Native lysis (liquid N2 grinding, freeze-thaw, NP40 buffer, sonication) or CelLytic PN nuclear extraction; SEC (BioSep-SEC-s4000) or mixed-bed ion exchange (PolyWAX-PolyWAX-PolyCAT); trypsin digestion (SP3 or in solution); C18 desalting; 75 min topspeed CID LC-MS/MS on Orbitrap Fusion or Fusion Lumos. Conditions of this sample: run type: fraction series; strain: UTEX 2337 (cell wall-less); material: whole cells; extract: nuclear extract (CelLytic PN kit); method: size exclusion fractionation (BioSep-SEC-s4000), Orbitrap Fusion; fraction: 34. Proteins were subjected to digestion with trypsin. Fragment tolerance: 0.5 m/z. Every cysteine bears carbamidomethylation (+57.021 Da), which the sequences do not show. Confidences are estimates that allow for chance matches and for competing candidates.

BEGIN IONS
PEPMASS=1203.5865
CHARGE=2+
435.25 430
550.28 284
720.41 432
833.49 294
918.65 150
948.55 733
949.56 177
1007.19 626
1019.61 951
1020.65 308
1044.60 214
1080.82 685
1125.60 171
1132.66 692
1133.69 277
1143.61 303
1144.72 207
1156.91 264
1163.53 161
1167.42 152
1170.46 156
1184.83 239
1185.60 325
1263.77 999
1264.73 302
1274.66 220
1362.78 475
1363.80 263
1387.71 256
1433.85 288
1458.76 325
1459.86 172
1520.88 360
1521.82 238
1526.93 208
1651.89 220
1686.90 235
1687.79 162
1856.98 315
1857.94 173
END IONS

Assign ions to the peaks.
y3 = 435.25 | y4 = 550.28 | y6 = 720.41 | y7 = 833.49 | y8 = 948.55 | y9 = 1019.61 | y10 = 1132.66 | y11 = 1263.77 | y12 = 1362.78 | y13 = 1433.85 | y14 = 1520.88 | y15 = 1651.89 | y18^2+ = 1007.19 | y19^2+ = 1080.82 | b9 = 1044.60 | b10 = 1143.61 | b11 = 1274.66 | b12 = 1387.71 | b13 = 1458.76 | b15 = 1686.90 | b17 = 1856.98 | b10-H2O = 1125.60 | y8 13C = 949.56 | y9 13C = 1020.65 | y10 13C = 1133.69 | b10 13C = 1144.72 | y11 13C = 1264.73 | y12 13C = 1363.80 | b13 13C = 1459.86 | y14 13C = 1521.82 | b15 13C = 1687.79 | b17 13C = 1857.94

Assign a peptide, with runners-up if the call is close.
VFFPYTMSAVMLADLGLDPYR, high, 99%

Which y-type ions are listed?
y3, y4, y6, y7, y8, y9, y10, y11, y12, y13, y14, y15, y18 and y19.